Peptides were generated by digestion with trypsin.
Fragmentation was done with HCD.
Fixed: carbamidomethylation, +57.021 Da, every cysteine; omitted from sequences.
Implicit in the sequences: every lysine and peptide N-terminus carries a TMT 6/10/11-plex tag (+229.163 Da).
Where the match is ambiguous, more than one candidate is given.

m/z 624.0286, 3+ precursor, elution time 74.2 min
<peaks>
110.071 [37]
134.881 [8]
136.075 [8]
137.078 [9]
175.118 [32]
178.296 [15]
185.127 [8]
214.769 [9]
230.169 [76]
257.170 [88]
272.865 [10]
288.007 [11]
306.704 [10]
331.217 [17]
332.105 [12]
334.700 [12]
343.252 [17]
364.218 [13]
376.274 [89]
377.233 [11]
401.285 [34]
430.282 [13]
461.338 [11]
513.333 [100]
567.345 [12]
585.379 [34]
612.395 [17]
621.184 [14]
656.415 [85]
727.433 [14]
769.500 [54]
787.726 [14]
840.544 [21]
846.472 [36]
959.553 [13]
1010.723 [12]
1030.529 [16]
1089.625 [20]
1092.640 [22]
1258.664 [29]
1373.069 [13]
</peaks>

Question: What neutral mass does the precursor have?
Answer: That works out to 1869.064 Da: (m/z − 1.00728) × 3.

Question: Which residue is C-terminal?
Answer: The residue is lysine (K).

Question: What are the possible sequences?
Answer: ILEALASSEDVHK
Probability: 99%

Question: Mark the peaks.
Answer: y2 at 513.33 | y1 at 376.27 | y2++ at 257.17 | b4 at 656.42 | intact tag at 230.17 | b5 at 769.50 | immonium H at 110.07 | b3 at 585.38 | b10 at 1258.66 | b6 at 840.54 | b1 at 343.25 | y3 at 612.40 | y7 at 1030.53 | y4 at 727.43 | y4++ at 364.22 | int SED at 332.11 | y3++ at 306.70 | int AL at 185.13

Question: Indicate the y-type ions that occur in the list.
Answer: y1, y2, y3, y4 and y7.